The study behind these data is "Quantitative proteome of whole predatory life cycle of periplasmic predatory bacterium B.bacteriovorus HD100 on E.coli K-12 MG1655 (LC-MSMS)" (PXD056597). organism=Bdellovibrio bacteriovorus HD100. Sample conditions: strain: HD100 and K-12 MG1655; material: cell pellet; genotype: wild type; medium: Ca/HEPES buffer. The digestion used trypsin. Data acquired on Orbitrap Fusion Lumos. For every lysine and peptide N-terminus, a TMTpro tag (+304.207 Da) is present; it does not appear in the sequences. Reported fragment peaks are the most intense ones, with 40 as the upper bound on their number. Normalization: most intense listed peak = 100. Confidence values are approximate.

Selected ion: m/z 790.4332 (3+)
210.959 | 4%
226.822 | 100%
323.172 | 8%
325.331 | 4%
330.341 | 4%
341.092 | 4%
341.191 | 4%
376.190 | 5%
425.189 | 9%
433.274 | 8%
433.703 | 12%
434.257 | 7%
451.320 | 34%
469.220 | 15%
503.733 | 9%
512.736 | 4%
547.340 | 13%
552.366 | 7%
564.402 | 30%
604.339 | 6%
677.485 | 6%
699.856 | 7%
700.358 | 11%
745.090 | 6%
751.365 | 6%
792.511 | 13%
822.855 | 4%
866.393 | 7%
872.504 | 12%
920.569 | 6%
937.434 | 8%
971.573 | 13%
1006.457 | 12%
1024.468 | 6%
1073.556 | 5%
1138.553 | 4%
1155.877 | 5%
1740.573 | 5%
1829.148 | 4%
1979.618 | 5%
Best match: QGNM[+15.9949]DASIAQLQDILK
Certainty: 0.90
Modified residues: oxidation on M4
Chemical formula: C89[13C]14H175N23[15N]4O33S
Precursor error: -5.9 ppm
Matched intensity: 34%
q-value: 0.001
Protein: Adventurous gliding motility protein U (Bd2374, Q6MKL4)
Residues: 193-208
Observed mass: 2368.278 Da
Order taken from the database: G2-N3, I8-L11
Peak identities: 433.274 -> b1, 451.320 -> y1, 564.402 -> y2, 604.339 -> b3, 677.485 -> y3, 751.365 -> b4, 792.511 -> y4, 866.393 -> b5, 920.569 -> y5, 937.434 -> b6, 1006.457 -> b7-H2O, 1024.468 -> b7, 1073.556 -> b8-CH4SO